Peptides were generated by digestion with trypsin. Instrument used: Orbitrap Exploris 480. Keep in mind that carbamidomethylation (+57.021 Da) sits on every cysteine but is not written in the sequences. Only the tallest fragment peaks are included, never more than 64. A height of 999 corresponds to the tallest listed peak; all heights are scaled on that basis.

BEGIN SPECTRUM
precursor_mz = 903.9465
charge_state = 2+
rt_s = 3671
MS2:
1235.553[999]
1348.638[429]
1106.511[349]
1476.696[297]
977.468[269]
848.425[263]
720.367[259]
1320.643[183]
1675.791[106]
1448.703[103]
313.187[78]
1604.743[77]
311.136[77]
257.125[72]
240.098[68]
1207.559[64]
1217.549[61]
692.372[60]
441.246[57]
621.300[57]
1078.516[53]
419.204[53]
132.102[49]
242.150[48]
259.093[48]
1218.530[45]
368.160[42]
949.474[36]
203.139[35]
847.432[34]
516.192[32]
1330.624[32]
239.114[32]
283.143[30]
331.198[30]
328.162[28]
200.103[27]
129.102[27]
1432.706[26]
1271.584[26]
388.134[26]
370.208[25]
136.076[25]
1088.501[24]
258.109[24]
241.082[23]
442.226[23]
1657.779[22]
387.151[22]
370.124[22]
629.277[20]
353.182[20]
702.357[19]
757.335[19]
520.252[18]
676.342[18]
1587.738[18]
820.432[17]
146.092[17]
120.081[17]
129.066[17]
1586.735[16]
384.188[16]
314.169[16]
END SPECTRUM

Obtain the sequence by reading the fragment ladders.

The precursor's neutral mass is 1805.878 Da, given m/z 903.9465 and charge 2+.

y ladder, read from the C-terminal end, beginning with water plus a proton (19.018):
y1 132.102: +113.084 = L/I
y2 203.139: +71.037 = A
y3 331.198: +128.059 = Q
Subtract the last y ion from the whole peptide (MH+): 1475.69 = a gap that this step does not resolve

We read the b series from the N-terminus, starting from a proton (1.007):
b ion 419.204: +418.197 = a gap that this step does not resolve
b ion 520.252: +101.048 = T
b ion 621.300: +101.048 = T
b ion 720.367: +99.067 = V
b ion 848.425: +128.058 = Q
b ion 977.468: +129.043 = E
b ion 1106.511: +129.043 = E
b ion 1235.553: +129.042 = E
b ion 1348.638: +113.085 = L/I
b ion 1476.696: +128.058 = Q
b ion 1604.743: +128.047 = Q
b ion 1675.791: +71.048 = A
Remainder from the last b ion to MH+ minus water: 113.08 = L/I

Sequence with mass gaps: [418.197]TTVQEEELQQAL. Each L may be isoleucine.

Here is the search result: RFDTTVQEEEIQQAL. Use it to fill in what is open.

Gap 418.197 -> RFD (418.196)
Calculated mass 1805.880 Da; observed 1805.878 Da.

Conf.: 0.99
Identified fragments: 132.102 is y1, 203.139 is y2, 331.198 is y3, 419.204 is b3, 520.252 is b4, 621.300 is b5, 720.367 is b6, 848.425 is b7, 977.468 is b8, 1106.511 is b9, 1235.553 is b10, 1348.638 is b11, 1476.696 is b12, 1604.743 is b13, 1675.791 is b14, 313.187 is y3-18, 314.169 is y3-17, 441.246 is y4-18, 442.226 is y4-17, 702.357 is b6-18, 1088.501 is b9-18, 1217.549 is b10-18, 1218.530 is b10-17, 1330.624 is b11-18, 1586.735 is b13-18, 1587.738 is b13-17, 1657.779 is b14-18, 692.372 is a6, 820.432 is a7, 949.474 is a8, 1078.516 is a9, 1207.559 is a10, 1320.643 is a11, 1448.703 is a12, 200.103 is int(QA), 240.098 is int(QE-18), 241.082 is int(EE-18), 242.150 is int(IQ), 257.125 is int(QQ), 258.109 is int(QE), 259.093 is int(EE), 328.162 is int(QQA), 370.124 is int(EEE-18), 370.208 is int(IQQ), 387.151 is int(QEE), 388.134 is int(EEE), 516.192 is int(QEEE), 120.081 is F immonium